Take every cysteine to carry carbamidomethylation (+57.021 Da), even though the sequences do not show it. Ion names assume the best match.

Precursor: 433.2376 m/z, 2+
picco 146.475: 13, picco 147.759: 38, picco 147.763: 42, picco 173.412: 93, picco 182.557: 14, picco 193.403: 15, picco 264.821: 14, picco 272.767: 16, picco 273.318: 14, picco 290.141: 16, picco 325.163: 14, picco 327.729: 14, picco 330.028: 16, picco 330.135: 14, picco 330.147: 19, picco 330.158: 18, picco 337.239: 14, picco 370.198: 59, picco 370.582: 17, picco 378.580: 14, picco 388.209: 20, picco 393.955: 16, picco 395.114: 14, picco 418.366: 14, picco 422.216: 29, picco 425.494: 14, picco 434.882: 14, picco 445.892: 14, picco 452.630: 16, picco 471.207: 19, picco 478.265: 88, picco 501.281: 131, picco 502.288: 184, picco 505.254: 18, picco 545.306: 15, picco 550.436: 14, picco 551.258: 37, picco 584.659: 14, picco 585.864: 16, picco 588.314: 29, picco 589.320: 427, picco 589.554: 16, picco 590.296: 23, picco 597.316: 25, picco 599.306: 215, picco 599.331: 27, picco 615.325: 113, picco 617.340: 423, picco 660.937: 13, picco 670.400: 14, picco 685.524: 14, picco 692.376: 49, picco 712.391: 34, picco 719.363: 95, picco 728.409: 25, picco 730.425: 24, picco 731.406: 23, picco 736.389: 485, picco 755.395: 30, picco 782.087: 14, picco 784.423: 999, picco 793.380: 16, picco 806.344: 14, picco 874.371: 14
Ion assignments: y4 (478.265), c4-H (501.281), c4 (502.288), c5-H (588.314), c5 (589.320), z5 (599.306), y5 (615.325), z6 (712.391), y6 (728.409), c6 (736.389)
Leading candidate: HIHPSFK, 0.98
Formula: C41H60N12O9
Theoretical neutral mass: 864.4606 Da
Explained intensity: 40%
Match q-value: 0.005
Species: Homo sapiens
Precursor neutral mass: 864.461 Da
Order not fixed by the main ion series: H3-P4

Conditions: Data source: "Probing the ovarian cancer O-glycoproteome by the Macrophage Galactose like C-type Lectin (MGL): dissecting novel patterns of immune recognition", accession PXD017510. Organism(s): Homo sapiens. Experimental condition: strain: OVCAR-3; material: total cell lysate; genotype: COSMC knockout (SimpleCell); medium: RPMI 1640 with 10% fetal calf serum; health: ovarian cancer; extract: VVA lectin weak affinity chromatography Tn-glycopeptide enrichment. Proteins were digested with trypsin. Mass spectrometer Orbitrap Fusion, fragmentation ETD.